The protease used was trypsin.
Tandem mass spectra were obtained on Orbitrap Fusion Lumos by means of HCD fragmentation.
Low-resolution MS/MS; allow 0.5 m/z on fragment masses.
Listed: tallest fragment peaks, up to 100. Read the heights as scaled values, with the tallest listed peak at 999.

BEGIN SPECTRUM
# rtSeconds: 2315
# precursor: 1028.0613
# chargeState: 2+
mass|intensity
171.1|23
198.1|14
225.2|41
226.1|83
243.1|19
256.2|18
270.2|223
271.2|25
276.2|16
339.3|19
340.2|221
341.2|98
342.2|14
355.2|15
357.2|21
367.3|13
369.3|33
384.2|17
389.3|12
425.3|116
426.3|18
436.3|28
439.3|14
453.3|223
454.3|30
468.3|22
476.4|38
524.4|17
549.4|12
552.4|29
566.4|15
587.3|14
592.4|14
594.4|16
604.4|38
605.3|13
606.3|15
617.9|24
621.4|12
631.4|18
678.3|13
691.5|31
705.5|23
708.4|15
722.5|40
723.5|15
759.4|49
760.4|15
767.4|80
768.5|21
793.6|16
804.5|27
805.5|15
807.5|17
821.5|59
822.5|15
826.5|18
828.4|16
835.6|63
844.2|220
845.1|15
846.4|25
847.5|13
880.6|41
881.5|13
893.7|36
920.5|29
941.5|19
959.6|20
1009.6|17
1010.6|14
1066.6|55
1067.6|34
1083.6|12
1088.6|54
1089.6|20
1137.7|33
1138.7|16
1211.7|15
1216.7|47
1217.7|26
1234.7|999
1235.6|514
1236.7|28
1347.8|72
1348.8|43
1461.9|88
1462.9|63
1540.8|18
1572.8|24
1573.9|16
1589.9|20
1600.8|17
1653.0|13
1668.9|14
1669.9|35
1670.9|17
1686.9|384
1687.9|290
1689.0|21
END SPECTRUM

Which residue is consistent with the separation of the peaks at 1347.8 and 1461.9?
The observed gap, 114.1, agrees with the residue mass of asparagine (N), 114.0.

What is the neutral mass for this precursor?
The calculation (m/z − 1.00728) × 2 returns 2054.108 Da.

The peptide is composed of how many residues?
A total of 19 residues.

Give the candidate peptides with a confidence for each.
LGVVPQNIPAGEIYQSLEK
Assignment confidence: 0.99

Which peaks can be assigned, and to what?
171.1 is b2 | 270.2 is b3 | 369.3 is b4 | 476.4 is y4 | 604.4 is y5 | 605.3 is y5 13C | 617.9 is y11^2 | 691.5 is b7-NH3 | 722.5 is y13-H2O^2 | 767.4 is y6 | 768.5 is y6 13C | 804.5 is b8-NH3 | 805.5 is b8-NH3 13C | 821.5 is b8 | 822.5 is b8 13C | 844.2 is y15^2 | 880.6 is y7 | 881.5 is y7 13C | 893.7 is y16^2 | 1066.6 is y9 | 1067.6 is y9 13C | 1137.7 is y10 | 1138.7 is y10 13C | 1216.7 is y11-H2O | 1234.7 is y11 | 1235.6 is y11 13C | 1347.8 is y12 | 1348.8 is y12 13C | 1461.9 is y13 | 1462.9 is y13 13C | 1572.8 is y14-NH3 | 1573.9 is y14-NH3 13C | 1669.9 is y15-NH3 | 1670.9 is y15-NH3 13C | 1686.9 is y15 | 1687.9 is y15 13C

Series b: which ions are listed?
b2, b3, b4 and b8.

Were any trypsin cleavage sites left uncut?
No.

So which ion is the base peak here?
Peak at m/z 1234.7, assigned y11: the last 11 residues (PAGEIYQSLEK), charge 1+.

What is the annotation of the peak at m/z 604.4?
The annotation at m/z 604.4 is y5, which stands for the last 5 residues (QSLEK), charge 1+.